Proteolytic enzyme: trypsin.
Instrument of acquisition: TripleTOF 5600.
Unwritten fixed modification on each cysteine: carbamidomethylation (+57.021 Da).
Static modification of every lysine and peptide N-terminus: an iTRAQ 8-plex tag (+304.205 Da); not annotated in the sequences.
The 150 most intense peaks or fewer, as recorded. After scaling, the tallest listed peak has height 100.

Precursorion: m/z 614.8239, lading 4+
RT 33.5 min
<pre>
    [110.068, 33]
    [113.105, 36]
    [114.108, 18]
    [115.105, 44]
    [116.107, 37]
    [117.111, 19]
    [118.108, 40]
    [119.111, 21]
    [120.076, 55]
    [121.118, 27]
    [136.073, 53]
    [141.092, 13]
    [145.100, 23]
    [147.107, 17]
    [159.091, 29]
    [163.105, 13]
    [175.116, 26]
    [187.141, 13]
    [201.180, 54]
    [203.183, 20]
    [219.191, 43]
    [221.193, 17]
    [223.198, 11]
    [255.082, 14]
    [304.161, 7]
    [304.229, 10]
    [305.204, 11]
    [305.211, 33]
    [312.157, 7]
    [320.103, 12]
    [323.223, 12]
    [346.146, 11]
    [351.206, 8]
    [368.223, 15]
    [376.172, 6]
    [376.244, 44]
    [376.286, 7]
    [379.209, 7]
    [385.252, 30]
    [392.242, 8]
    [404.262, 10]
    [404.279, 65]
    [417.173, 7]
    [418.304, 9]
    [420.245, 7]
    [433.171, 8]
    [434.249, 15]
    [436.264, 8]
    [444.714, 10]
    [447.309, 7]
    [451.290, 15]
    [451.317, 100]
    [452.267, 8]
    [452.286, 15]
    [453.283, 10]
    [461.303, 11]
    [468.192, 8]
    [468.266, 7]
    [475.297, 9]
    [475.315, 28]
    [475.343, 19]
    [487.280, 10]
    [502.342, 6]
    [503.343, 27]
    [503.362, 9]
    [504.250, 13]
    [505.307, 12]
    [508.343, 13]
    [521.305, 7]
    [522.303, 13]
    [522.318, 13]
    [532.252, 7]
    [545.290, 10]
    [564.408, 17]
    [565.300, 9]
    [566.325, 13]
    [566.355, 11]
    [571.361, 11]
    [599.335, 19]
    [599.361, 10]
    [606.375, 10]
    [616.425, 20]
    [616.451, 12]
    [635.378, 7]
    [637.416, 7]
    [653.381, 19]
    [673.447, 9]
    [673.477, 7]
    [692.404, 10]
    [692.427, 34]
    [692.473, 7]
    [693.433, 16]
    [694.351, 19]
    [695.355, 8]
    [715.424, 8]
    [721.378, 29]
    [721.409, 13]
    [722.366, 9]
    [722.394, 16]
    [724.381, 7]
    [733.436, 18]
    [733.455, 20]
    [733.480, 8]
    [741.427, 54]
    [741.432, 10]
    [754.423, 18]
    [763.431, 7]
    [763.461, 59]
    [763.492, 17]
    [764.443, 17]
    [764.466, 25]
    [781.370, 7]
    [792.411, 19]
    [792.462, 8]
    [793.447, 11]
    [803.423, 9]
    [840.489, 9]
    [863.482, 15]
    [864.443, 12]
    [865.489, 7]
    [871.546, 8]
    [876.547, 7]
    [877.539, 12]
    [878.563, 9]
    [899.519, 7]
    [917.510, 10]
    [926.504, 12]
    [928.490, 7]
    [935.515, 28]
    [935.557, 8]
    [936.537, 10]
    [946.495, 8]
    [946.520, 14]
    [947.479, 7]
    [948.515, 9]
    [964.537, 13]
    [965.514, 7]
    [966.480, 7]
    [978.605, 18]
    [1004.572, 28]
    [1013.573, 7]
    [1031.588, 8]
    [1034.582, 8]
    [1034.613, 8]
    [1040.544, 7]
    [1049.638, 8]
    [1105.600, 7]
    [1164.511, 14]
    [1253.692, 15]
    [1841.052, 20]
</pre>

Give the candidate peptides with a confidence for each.
VVIGM(+15.99)DVAASEFYTSDK (very strong, 99%)

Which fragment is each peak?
[(451.317, "y1"), (566.355, "y2"), (653.381, "y3"), (754.423, "y4"), (404.279, "b1"), (503.343, "b2"), (616.425, "b3"), (673.447, "b4"), (935.515, "b6"), (1034.582, "b7"), (1105.600, "b8"), (917.510, "b6-H2O"), (376.286, "a1"), (136.073, "Y immonium"), (305.211, "cleaved tag"), (113.105, "reporter"), (114.108, "reporter"), (115.105, "reporter"), (116.107, "reporter"), (117.111, "reporter"), (118.108, "reporter"), (119.111, "reporter"), (121.118, "reporter")]

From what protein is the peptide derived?
phosphopyruvate hydratase (Ahy_B06g082926, A0A444YP26), residues 245 to 261 (not unique: other genes encoding it, 1).